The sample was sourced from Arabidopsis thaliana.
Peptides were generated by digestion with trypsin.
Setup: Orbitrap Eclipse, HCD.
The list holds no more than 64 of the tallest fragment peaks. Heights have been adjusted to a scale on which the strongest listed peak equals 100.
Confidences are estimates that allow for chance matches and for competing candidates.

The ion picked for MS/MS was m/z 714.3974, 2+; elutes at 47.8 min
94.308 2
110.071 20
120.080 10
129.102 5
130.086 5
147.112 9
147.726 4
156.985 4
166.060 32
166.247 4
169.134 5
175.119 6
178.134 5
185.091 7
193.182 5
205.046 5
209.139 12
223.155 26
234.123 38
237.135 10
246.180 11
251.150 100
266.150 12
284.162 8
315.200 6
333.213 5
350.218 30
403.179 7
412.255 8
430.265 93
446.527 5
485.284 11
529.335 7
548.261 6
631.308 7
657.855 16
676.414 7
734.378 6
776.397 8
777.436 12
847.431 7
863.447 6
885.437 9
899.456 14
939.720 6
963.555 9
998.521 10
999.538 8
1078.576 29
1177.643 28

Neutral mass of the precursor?
Applying (m/z − 1.00728) × 2 yields 1426.780 Da.

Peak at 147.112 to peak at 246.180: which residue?
Delta = 99.068; match: valine (V) (residue mass 99.068).

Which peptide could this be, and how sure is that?
* LHVDSVTFVPSVK | 0.99

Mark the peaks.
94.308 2 unknown
110.071 20 immonium H
120.080 10 immonium F
129.102 5 y1-H2O
130.086 5 y1-NH3
147.112 9 y1
147.726 4 unknown
156.985 4 unknown
166.060 32 unknown
166.247 4 unknown
169.134 5 unknown
175.119 6 unknown
178.134 5 unknown
185.091 7 internal PS
193.182 5 unknown
205.046 5 unknown
209.139 12 internal HV-CO
223.155 26 a2
234.123 38 unknown
237.135 10 internal HV
246.180 11 y2
251.150 100 b2
266.150 12 internal VPS-H2O
284.162 8 internal VPS
315.200 6 y3-H2O
333.213 5 y3
350.218 30 b3
403.179 7 internal DSVT
412.255 8 y4-H2O
430.265 93 y4
446.527 5 unknown
485.284 11 unknown
529.335 7 y5
548.261 6 unknown
631.308 7 unknown
657.855 16 y12 2+
676.414 7 unknown
734.378 6 b7-H2O
776.397 8 unknown
777.436 12 unknown
847.431 7 unknown
863.447 6 unknown
885.437 9 unknown
899.456 14 b8
939.720 6 unknown
963.555 9 y9
998.521 10 b9
999.538 8 unknown
1078.576 29 y10
1177.643 28 y11

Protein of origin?
Chalcone--flavanone isomerase 1 (CHI1, P41088), residues 19 to 31; the same sequence is also encoded elsewhere (other genes: 3).

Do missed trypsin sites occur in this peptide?
None present.

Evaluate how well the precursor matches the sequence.
The theoretical m/z is 714.3983, which gives an error of -1.2 ppm.

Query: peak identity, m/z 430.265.
mz=430.265; ion=y4; description=the last 4 residues (PSVK), charge 1+